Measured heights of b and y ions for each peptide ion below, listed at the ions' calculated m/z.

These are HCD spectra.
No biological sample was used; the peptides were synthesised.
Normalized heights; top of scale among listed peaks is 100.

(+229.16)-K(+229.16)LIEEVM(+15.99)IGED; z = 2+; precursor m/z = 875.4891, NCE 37
536.344 ... 100 b5^2+
585.879 ... 70 b6^2+
659.396 ... 28 b7^2+
1071.681 ... 15 b5
587.428 ... 12 b1
942.639 ... 8 b4
700.512 ... 7 b2
1170.750 ... 7 b6
813.596 ... 5 b3
320.109 ... 3 y3
263.087 ... 2 y2
433.193 ... 2 y4
744.449 ... 2 b9^2+
715.938 ... 1 b8^2+
1317.785 ... 1 b7

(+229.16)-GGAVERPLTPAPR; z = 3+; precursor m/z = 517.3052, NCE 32
400.235 ... 100 b6^2+
639.872 ... 89 b11^2+
751.446 ... 81 y7
440.262 ... 40 y4
514.319 ... 29 b4
454.277 ... 26 y8^2+
643.361 ... 22 b5
555.827 ... 21 b9^2+
175.119 ... 18 y1
541.309 ... 17 y5
688.398 ... 17 b12^2+
415.250 ... 12 b3
376.227 ... 8 y7^2+
272.172 ... 6 y2
604.353 ... 6 b10^2+
654.393 ... 6 y6
505.303 ... 5 b8^2+
632.362 ... 5 y12^2+
220.634 ... 4 y4^2+
603.851 ... 3 y11^2+
271.158 ... 2 y5^2+
344.213 ... 2 b2
518.799 ... 2 y9^2+
568.333 ... 2 y10^2+
287.192 ... 1 b1

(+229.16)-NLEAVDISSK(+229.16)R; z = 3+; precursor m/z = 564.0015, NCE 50
344.213 ... 100 b1
586.340 ... 97 b3
175.119 ... 62 y1
457.297 ... 54 b2
657.377 ... 51 b4
871.472 ... 25 b6
410.266 ... 22 y5^2+
819.525 ... 13 y5
706.441 ... 7 y4
756.445 ... 7 b5
934.552 ... 6 y6
353.724 ... 5 y4^2+
619.409 ... 3 y3
1104.657 ... 3 y8
266.692 ... 2 y2^2+
1033.620 ... 2 y7
1233.700 ... 2 y9
310.208 ... 1 y3^2+
552.832 ... 1 y8^2+
1071.588 ... 1 b8

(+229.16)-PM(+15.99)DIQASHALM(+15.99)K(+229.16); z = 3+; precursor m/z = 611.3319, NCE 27
598.800 ... 100 b9^2+
563.282 ... 57 b8^2+
636.395 ... 50 y3
707.432 ... 41 y4
622.355 ... 33 y9^2+
655.342 ... 30 b10^2+
523.311 ... 28 y2
422.749 ... 26 y5^2+
376.276 ... 24 y1
988.497 ... 24 b7
589.285 ... 22 b3
466.265 ... 11 y6^2+
728.860 ... 11 b11^2+
830.428 ... 11 b5
901.465 ... 11 b6
501.784 ... 9 y7^2+
702.369 ... 7 b4
354.220 ... 4 y4^2+
844.491 ... 4 y5

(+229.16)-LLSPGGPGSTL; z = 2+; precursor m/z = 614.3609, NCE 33
754.466 ... 100 b6
543.370 ... 60 b3
908.540 ... 35 b8
697.445 ... 31 b5
233.150 ... 30 y2
456.338 ... 23 b2
474.256 ... 23 y5
995.572 ... 20 b9
343.254 ... 10 b1
685.352 ... 9 y8
132.102 ... 6 y1
531.277 ... 6 y6
320.182 ... 2 y3
772.384 ... 1 y9
1096.620 ... 1 b10